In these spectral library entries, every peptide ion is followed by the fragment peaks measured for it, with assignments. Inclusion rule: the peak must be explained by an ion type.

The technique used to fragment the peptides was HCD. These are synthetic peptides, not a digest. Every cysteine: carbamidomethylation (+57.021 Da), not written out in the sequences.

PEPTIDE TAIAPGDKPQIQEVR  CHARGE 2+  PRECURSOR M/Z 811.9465
[145.097, 120] (a2)
[173.092, 491] (b2)
[175.119, 113] (y1)
[185.128, 86] (internal AI)
[226.118, 242] (internal PQ)
[244.129, 122] (internal DK)
[270.107, 258] (internal PGD)
[274.189, 172] (y2)
[286.176, 463] (b3)
[398.203, 240] (internal PGDK)
[499.291, 105] (y8++)
[624.828, 98] (y11-H2O++)
[633.846, 374] (y11++)
[669.365, 138] (y12++)
[869.485, 999] (y7)
[997.571, 513] (y8)
[1169.628, 99] (y10)
[1266.683, 986] (y11)
[1337.711, 234] (y12)
Reliability: 99%

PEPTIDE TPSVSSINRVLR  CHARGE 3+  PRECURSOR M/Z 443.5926
[171.113, 146] (a2)
[175.119, 15] (y1)
[199.108, 133] (b2)
[286.140, 12] (b3)
[367.199, 14] (b4-H2O)
[385.213, 10] (b4)
[409.911, 999] (y11+++)
[429.267, 52] (y7++)
[437.593, 344] (parent-H2O+++)
[472.786, 253] (y8++)
[556.832, 63] (y10-H2O++)
[565.836, 663] (y10++)
[614.361, 192] (y11++)
Reliability: 99%

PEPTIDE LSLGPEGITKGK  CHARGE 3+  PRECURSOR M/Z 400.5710
[127.087, 37] (internal GP-CO)
[129.102, 41] (y1-H2O)
[143.118, 20] (internal LG-CO)
[147.113, 16] (y1)
[155.081, 51] (internal GP)
[171.113, 30] (internal LG)
[173.128, 403] (a2)
[183.113, 24] (b2-H2O)
[199.108, 19] (internal PE-CO)
[201.123, 298] (b2)
[204.134, 70] (y2)
[227.102, 44] (internal PE)
[230.150, 22] (internal TK)
[258.144, 32] (internal SLG)
[284.124, 60] (internal GPE)
[296.196, 41] (b3-H2O)
[302.194, 26] (y6++)
[332.229, 36] (y3)
[333.866, 24] (y10+++)
[341.145, 14] (internal GPEG)
[357.710, 44] (y7-H2O++)
[371.229, 27] (b4)
[394.568, 13] (parent-H2O+++)
[397.207, 21] (internal LGPE)
[406.237, 59] (y8-H2O++)
[415.242, 624] (y8++)
[433.276, 159] (y4)
[434.748, 56] (y9-H2O++)
[443.753, 999] (y9++)
[491.290, 22] (y10-H2O++)
[500.295, 546] (y10++)
[534.805, 36] (y11-H2O++)
[543.811, 543] (y11++)
[546.361, 39] (y5)
[585.372, 16] (y6-H2O)
[603.382, 249] (y6)
[626.354, 24] (a7)
[636.334, 16] (b7-H2O)
[654.346, 18] (b7)
[714.415, 41] (y7-H2O)
[732.424, 103] (y7)
[829.477, 82] (y8)
[886.499, 195] (y9)
Reliability: 99%